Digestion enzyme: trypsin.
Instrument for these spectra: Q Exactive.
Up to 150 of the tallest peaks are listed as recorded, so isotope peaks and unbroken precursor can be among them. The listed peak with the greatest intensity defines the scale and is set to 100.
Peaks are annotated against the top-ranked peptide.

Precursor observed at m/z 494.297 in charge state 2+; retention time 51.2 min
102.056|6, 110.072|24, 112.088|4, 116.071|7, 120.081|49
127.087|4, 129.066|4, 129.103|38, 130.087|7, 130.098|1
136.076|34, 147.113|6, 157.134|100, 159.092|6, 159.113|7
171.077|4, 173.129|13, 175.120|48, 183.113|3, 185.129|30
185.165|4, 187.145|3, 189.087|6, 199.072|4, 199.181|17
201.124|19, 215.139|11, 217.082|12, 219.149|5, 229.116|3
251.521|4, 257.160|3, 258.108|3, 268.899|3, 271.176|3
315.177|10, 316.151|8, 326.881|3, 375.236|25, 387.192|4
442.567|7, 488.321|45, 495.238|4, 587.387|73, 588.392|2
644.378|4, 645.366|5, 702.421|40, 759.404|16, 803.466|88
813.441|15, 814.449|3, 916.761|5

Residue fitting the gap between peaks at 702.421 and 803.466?
The separation is 101.045, consistent with threonine (T) at residue mass 101.048.

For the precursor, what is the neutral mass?
986.579 Da; that is (m/z − 1.00728) times 2.

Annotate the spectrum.
y1 at 175.120, y3 at 375.236, y4 at 488.321, y5 at 587.387, y6 at 702.421, y7 at 803.466, b2 at 185.129, y2-NH3 at 257.160, a2 at 157.134, internal TV-CO at 173.129, internal TV-H2O at 183.113, internal LT-CO at 187.145, internal TD-CO at 189.087, internal TD-H2O at 199.072, internal TV at 201.124, internal LT at 215.139, internal TD at 217.082, internal TDV at 316.151, R-NH3 immonium at 112.088, y5 M+1 at 588.392

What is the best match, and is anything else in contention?
ALTDVLTVR
Estimated confidence: secure

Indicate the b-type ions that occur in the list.
b2.

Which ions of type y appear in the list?
y1, y3, y4, y5, y6 and y7.

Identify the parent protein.
Cyclic nucleotide-binding domain protein (TPHV1_20169, A0A0B7GVP9, Treponema phagedenis), residues 396 to 404; the same sequence is also encoded elsewhere (other genes: 1).

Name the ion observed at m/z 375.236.
mz=375.236; ion=y3; description=the last 3 residues (TVR), charge 1+